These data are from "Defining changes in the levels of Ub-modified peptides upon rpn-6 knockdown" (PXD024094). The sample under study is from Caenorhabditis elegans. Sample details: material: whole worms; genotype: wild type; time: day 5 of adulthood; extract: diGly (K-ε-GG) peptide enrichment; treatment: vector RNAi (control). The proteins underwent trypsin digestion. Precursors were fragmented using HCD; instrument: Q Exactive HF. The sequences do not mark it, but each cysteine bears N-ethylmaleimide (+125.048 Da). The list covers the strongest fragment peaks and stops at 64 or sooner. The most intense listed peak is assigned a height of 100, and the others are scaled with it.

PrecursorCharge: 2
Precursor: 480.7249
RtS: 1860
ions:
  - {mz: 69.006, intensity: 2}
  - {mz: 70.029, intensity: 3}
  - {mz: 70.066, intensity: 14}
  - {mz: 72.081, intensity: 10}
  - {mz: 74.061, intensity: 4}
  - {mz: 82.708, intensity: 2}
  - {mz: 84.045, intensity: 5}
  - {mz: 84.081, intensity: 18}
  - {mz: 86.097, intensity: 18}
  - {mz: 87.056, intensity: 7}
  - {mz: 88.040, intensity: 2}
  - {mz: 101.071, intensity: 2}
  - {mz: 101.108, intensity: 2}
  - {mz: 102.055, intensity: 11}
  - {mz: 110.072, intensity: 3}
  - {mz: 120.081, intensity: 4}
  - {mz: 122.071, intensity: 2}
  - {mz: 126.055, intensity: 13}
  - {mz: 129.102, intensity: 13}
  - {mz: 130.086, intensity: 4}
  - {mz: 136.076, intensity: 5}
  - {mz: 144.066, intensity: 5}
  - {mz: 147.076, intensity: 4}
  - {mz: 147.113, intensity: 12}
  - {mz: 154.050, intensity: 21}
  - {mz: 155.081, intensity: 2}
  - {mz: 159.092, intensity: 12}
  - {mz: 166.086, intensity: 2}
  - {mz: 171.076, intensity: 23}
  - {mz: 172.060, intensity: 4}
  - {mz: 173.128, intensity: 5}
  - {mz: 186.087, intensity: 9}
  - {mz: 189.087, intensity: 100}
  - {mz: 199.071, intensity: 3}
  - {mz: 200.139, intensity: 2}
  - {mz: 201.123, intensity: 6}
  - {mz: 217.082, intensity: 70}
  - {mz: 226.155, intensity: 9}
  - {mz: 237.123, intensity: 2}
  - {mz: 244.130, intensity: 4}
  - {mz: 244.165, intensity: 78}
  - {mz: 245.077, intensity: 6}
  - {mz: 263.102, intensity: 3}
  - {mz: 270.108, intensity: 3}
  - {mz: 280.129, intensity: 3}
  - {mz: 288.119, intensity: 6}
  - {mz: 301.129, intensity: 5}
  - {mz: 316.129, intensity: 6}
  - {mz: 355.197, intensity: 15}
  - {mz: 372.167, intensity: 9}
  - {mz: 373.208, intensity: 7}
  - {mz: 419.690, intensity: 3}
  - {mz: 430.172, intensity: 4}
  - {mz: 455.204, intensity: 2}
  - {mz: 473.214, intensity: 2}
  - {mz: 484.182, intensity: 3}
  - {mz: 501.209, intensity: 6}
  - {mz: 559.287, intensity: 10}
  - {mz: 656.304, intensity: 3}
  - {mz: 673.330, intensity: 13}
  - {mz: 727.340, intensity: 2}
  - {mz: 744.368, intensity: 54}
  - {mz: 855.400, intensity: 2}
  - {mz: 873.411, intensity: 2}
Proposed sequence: SEANWEPK (confidence 0.99)
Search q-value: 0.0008
From protein: PERMeable eggshell (perm-4, O44144)
Protein's organism: Caenorhabditis elegans
Specificity: one end was not made by the enzyme
Interpreted peaks:
y(1)	147.11
y(2)	244.17
y(3)	373.21
y(4)	559.29
y(5)	673.33
y(6)	744.37
y(7)	873.41
b(2)	217.08
b(3)	288.12
y(1)-H2O	129.10
y(1)-NH3	130.09
y(2)-H2O	226.16
y(3)-H2O	355.20
y(5)-NH3	656.30
y(6)-NH3	727.34
y(7)-H2O	855.40
b(2)-H2O	199.07
b(3)-H2O	270.11
a(2)	189.09
internal AN	186.09
internal NW	301.13
internal WE	316.13
internal ANW	372.17
internal NWE	430.17
internal EANW	501.21
immonium P	70.07
immonium E-H2O	84.05
immonium K-NH3	84.08
immonium N	87.06
immonium K	101.11
immonium E	102.06
immonium W	159.09